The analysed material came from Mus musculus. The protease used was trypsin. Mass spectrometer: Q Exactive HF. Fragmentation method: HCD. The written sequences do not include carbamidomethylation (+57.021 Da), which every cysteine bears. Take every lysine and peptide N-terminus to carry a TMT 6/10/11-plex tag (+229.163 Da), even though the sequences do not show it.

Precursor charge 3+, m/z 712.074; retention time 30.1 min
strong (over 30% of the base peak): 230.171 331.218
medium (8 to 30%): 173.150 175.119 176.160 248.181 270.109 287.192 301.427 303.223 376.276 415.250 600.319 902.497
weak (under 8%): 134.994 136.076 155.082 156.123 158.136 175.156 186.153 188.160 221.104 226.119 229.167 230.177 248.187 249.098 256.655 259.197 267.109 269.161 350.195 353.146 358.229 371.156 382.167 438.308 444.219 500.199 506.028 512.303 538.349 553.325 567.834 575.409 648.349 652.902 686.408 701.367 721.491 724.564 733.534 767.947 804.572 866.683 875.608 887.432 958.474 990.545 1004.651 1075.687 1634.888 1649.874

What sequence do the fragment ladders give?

The precursor ion at m/z 712.074 carries charge 3+, so its neutral mass is 2133.200 Da.

We read the y series from the C-terminus, starting from water plus a proton (19.018):
y1 376.276: +357.258 = K(+229.16)
y2 733.534: +357.258 = K(+229.16)
y3 804.572: +71.038 = A
y4 875.608: +71.036 = A
y5 1004.651: +129.043 = E
y6 1075.687: +71.036 = A
Step from the last y ion to MH+: 1058.52 = residues left unassigned

b ladder, starting at 1.007 for a proton, read from the N-terminus:
b1 331.218: +330.211 = T with the terminal +229.16
b? 600.319: +269.101 = residues left unassigned
b? 701.367: +101.048 = T
b? 887.432: +186.065 = maybe W, or A + D, or E + G; order not shown
b? 958.474: +71.042 = A

Given the precursor mass, the b ion at 958.474 and the y ion at 1075.687 break bonds that are 101.05 apart: T

Partial sequence: T[269.101 Da]T[186.065 Da]ATAEAAKK.

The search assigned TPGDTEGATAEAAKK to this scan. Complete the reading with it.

269.101 Da is PGD, whose residues add up to 269.101.
186.065 Da is EG, whose residues add up to 186.064.
Calculated mass 2133.189 Da; observed 2133.200 Da.

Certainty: 0.99
Fragment annotation: cleaved tag 230.171 | int(PGD) 270.109 | a1 303.223 | b1 331.218 | int(PGDT) 371.156 | y1 376.276 | y4^2 438.308 | int(PGDTE) 500.199 | y6^2 538.349 | b4 600.319 | y9^2 652.902 | b5 701.367 | y2 733.534 | y11^2 767.947 | y3 804.572 | y4 875.608 | b7 887.432 | y14^2 902.497 | b8 958.474 | y5 1004.651 | y6 1075.687